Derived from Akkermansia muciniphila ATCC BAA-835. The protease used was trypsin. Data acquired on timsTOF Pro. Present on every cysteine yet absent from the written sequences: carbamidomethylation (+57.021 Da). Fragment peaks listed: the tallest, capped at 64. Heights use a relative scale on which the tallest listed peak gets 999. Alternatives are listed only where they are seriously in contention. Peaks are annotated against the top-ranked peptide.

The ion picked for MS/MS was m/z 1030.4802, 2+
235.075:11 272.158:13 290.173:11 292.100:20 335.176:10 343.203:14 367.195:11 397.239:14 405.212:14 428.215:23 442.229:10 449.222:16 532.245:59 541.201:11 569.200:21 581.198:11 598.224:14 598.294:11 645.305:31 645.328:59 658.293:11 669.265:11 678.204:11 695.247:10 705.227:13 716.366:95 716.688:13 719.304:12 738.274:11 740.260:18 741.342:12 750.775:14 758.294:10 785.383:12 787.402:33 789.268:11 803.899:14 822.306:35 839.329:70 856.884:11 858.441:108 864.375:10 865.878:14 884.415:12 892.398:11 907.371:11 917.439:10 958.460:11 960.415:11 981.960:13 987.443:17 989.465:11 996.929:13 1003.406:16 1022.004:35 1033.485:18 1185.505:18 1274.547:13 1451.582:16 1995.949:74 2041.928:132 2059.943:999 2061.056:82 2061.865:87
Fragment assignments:
532.245,y4
645.328,y5 +L
716.366,y6 +A
787.402,y7 +A
858.441,y8 +A
235.075,b2 +M[+15.9949]S
569.200,b5 +GYN
740.260,b7 +GN
839.329,b8 +V
822.306,b8-NH3
541.201,a5
2059.943,precursor
272.158,int(TVA)
428.215,int(ALEN)
Possible peptides:
1. M[+15.9949]SGYNGNVYTVAAALENNR [near certain]
Modifications: oxidation on M1
Formula: C86H134N26O31S
Error: +1.4 ppm
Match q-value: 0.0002
Source protein: Outer membrane autotransporter barrel domain protein (Amuc_0687, B2UPY9)
Position in protein: 663-681
Protein's organism: Akkermansia muciniphila
Precursor neutral mass: 2058.946 Da